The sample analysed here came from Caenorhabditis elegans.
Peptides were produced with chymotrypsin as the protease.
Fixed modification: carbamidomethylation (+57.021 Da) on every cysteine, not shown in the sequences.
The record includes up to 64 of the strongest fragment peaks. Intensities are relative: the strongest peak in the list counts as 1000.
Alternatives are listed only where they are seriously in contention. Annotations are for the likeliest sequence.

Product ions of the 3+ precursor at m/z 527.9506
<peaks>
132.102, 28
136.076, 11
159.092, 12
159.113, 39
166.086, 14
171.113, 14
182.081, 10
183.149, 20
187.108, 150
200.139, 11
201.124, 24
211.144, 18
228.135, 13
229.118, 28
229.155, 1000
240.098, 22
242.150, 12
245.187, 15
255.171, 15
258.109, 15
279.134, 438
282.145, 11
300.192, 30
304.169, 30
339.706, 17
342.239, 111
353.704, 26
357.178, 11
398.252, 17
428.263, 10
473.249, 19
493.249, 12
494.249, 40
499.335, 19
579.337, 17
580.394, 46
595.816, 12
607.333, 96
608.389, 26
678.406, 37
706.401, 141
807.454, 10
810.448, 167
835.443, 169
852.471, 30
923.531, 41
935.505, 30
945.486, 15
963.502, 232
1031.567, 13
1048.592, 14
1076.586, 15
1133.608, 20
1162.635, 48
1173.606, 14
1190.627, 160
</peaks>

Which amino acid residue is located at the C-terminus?
The residue is tyrosine (Y).

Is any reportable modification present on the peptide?
Negative.

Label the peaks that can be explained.
  136.076 immonium Y
  171.113 int. LG
  182.081 y1
  183.149 int. IP-CO
  201.124 int. VE-CO
  211.144 int. IP
  228.135 int. LGG
  229.118 int. VE
  240.098 int. EQ-H2O
  242.150 int. QL
  258.109 int. EQ
  279.134 y2
  304.169 b5^2
  353.704 b6^2
  357.178 int. VEQ
  473.249 b8-H2O^2
  494.249 b4
  579.337 a5
  595.816 b11^2
  607.333 b5
  678.406 a6
  706.401 b6
  807.454 a7
  835.443 b7
  935.505 a8
  945.486 b8-H2O
  963.502 b8
  1048.592 a9
  1076.586 b9
  1133.608 b10
  1162.635 a11
  1173.606 b11-NH3
  1190.627 b11

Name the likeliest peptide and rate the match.
RHEALVEQLGGIPY
Reliability: high, 99%

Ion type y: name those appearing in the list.
y1 and y2.

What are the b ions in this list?
b4, b5, b6, b7, b8, b9, b10 and b11.

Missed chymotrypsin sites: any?
2 (after L5 and L9).